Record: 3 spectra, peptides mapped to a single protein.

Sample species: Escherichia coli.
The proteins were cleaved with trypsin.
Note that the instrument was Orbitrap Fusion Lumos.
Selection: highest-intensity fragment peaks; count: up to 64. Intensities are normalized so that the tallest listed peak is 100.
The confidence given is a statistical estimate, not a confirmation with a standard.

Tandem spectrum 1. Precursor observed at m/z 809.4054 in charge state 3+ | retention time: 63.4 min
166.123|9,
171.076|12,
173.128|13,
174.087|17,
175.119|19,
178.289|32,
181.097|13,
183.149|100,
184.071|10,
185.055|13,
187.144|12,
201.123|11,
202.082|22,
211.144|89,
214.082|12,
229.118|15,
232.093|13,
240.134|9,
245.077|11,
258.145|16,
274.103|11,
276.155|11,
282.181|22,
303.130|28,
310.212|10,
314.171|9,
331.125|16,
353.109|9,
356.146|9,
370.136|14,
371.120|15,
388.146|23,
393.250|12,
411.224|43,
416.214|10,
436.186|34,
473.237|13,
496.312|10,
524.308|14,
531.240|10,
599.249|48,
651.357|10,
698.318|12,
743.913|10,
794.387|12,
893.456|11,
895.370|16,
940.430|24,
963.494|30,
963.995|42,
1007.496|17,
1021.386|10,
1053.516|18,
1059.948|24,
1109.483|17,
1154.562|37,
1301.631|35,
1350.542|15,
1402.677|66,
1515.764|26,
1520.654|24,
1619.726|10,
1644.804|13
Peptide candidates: {"NSEGIPLAEITFTLC(cam)EYQGKR": "99%"}
Fragment assignments: 174.087 [a2], 175.119 [y1], 184.071 [b2-H2O], 185.055 [b2-NH3], 202.082 [b2], 274.103 [internal SEG], 282.181 [internal PLA], 303.130 [a3], 314.171 [internal LAE], 331.125 [b3], 370.136 [b4-H2O], 371.120 [b4-NH3], 388.146 [b4], 411.224 [internal PLAE], 524.308 [internal PLAEI], 651.357 [y5], 940.430 [y7], 963.494 [y16(2+)], 963.995 [y16(2+) isotope], 1007.496 [b10-NH3], 1053.516 [y8], 1154.562 [y9], 1301.631 [y10], 1402.677 [y11], 1515.764 [y12], 1644.804 [y13]

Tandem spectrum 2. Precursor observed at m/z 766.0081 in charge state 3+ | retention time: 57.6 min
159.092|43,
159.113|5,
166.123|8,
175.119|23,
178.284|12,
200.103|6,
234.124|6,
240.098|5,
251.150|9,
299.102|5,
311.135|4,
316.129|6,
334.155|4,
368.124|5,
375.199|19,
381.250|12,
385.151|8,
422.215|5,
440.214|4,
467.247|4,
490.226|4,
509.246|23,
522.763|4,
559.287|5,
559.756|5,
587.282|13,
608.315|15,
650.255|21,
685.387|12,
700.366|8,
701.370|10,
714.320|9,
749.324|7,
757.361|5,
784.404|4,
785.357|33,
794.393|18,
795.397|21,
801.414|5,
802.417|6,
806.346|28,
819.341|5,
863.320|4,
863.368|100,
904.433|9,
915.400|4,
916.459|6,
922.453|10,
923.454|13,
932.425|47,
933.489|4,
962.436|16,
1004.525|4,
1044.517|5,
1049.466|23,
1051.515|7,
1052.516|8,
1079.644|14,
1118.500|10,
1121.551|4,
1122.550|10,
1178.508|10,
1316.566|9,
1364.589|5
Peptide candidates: {"IHADYNAFWESVGGVC(cam)DAER": "99%"}
Fragment assignments: 159.092 [imm W], 175.119 [y1], 251.150 [b2], 316.129 [internal WE], 334.155 [internal FW], 375.199 [y3], 490.226 [y4], 559.756 [b9(2+)], 650.255 [y5], 714.320 [b6], 749.324 [y6], 757.361 [a7], 785.357 [b7], 806.346 [y7], 863.368 [y8], 904.433 [a8], 915.400 [b8-NH3], 932.425 [b8], 962.436 [y9], 1049.466 [y10], 1118.500 [b9], 1178.508 [y11], 1316.566 [b11-H2O], 1364.589 [y12]

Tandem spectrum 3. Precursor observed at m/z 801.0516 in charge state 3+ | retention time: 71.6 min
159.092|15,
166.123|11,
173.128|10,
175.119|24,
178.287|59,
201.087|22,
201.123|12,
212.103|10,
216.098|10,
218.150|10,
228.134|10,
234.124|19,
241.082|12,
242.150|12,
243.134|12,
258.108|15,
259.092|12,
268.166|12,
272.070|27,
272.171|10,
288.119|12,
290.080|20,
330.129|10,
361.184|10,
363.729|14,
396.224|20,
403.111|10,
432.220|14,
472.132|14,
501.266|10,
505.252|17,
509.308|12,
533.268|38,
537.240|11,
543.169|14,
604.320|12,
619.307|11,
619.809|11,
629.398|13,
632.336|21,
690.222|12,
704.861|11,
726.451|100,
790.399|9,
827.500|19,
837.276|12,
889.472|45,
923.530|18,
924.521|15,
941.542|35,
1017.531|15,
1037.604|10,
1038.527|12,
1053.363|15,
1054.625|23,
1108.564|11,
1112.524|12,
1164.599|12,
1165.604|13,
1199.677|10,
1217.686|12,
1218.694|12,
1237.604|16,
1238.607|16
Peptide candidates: {"EC(cam)MSAEEFSLYLNTPGLQLAK": "99%"}
Fragment assignments: 166.123 [y3(2+)], 201.123 [y2-NH3], 218.150 [y2], 268.166 [internal PGL], 272.070 [b2-H2O], 288.119 [internal SAE], 290.080 [b2], 330.129 [internal AEE], 363.729 [y7(2+)], 396.224 [internal PGLQ], 403.111 [b3-H2O], 509.308 [internal PGLQL], 629.398 [y6], 690.222 [b6-H2O], 726.451 [y7], 827.500 [y8], 837.276 [b7], 923.530 [y9-H2O], 924.521 [y9-NH3], 941.542 [y9], 1037.604 [y10-NH3], 1053.363 [b9-H2O], 1054.625 [y10], 1199.677 [y11-H2O], 1217.686 [y11], 1218.694 [y11 isotope]

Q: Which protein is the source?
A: Uncharacterized protein YbjX (ybjX, P75829).

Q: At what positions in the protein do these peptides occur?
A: ECMSAEEFSLYLNTPGLQLAK (123-143), NSEGIPLAEITFTLCEYQGKR (174-194), IHADYNAFWESVGGVCDAER (267-286).

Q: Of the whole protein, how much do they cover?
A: 62 of its 330 residues (19%).